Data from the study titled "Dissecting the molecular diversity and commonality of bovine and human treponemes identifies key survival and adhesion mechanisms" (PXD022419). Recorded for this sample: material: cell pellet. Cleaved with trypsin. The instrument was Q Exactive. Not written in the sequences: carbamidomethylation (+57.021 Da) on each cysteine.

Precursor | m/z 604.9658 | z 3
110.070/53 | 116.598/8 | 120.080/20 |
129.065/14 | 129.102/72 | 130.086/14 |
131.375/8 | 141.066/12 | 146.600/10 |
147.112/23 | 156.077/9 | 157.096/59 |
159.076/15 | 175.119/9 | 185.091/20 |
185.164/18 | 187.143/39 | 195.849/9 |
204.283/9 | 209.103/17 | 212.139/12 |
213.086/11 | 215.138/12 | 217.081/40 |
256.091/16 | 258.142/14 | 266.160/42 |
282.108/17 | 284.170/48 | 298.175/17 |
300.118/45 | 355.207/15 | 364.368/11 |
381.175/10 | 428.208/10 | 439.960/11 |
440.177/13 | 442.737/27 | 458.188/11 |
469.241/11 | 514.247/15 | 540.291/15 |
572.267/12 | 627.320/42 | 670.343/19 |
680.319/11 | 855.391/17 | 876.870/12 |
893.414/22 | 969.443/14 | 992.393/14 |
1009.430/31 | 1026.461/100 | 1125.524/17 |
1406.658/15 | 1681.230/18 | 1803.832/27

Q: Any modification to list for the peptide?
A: No, there is none to report.

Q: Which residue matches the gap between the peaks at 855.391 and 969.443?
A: The distance between the peaks is 114.052, which fits the residue mass of asparagine (N), 114.043.

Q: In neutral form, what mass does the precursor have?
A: Take the m/z, subtract 1.00728, multiply what remains by 3, and you get 1811.876 Da.

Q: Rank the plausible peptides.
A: VGTDTTLVGNNNSANAHK
Match probability: 0.99

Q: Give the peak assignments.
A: 110.070 -> immonium H, 129.102 -> a2, 130.086 -> y1-NH3, 141.066 -> internal GT-H2O, 147.112 -> y1, 157.096 -> b2, 159.076 -> internal GT, 187.143 -> internal TL-CO, 209.103 -> internal AH, 215.138 -> internal TL, 217.081 -> internal TD, 258.142 -> b3, 266.160 -> y2-H2O, 284.170 -> y2, 355.207 -> y3, 428.208 -> y8^2+, 540.291 -> y5, 627.320 -> y6, 670.343 -> y13^2+, 855.391 -> y8, 969.443 -> y9, 1009.430 -> y10-NH3, 1026.461 -> y10, 1125.524 -> y11

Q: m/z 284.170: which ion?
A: The ion observed at m/z 284.170 is y2. It represents the last 2 residues (HK), charge 1+.

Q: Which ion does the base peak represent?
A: m/z 1026.461 = y10; the last 10 residues (GNNNSANAHK), charge 1+.

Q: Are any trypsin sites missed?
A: None present.

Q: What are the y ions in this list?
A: y1, y2, y3, y5, y6, y8, y9, y10, y11 and y13.